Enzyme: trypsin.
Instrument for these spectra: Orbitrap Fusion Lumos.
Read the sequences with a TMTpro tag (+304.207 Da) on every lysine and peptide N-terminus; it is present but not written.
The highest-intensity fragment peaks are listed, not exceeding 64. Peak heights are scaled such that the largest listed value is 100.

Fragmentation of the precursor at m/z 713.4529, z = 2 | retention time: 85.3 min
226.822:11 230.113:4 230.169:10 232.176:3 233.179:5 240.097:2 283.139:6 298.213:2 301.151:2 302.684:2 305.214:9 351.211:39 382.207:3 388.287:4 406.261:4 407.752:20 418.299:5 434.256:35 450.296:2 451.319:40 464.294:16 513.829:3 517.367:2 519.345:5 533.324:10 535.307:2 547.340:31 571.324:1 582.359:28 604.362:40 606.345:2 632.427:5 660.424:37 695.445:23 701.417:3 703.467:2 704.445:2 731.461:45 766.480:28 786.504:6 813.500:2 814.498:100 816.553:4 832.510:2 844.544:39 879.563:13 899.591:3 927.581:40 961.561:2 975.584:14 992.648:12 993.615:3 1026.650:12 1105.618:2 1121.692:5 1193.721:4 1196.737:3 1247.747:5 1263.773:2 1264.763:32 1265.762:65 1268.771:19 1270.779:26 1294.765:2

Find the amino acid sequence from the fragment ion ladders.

Neutral mass 1424.891 Da (precursor m/z 713.4529, 2+).

y series, read from the C-terminus, starting from water plus a proton (19.018):
y1 451.319: +432.301 = K(+304.21)
y2 582.359: +131.040 = M
y3 695.445: +113.086 = L/I
y4 766.480: +71.035 = A
y5 879.563: +113.083 = L/I
y6 992.648: +113.085 = L/I
From the end of the y ladder to the whole peptide (MH+): 433.25 = E with the terminal +304.21

The b ions, taken from the N-terminus, build up from a proton (1.007):
b1 434.256: +433.249 = E with the terminal +304.21
b2 547.340: +113.084 = L/I
b3 660.424: +113.084 = L/I
b4 731.461: +71.037 = A
b5 844.544: +113.083 = L/I
b6 975.584: +131.040 = M
Difference between MH+ less water and the last b ion: 432.30 = K(+304.21)

The matching peptide is ELLALMK; 1424.892 Da is its calculated mass. The ladders do not distinguish L from I.

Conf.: very high
Peaks accounted for: 298.213 = internal-LLA, 305.214 = tag ion, 406.261 = a1+, 434.256 = b1+, 451.319 = y1+, 519.345 = a2+, 547.340 = b2+, 582.359 = y2+, 632.427 = a3+, 660.424 = b3+, 695.445 = y3+, 703.467 = a4+, 704.445 = parent-H2O++, 731.461 = b4+, 766.480 = y4+, 816.553 = a5+, 844.544 = b5+, 879.563 = y5+, 975.584 = b6+, 992.648 = y6+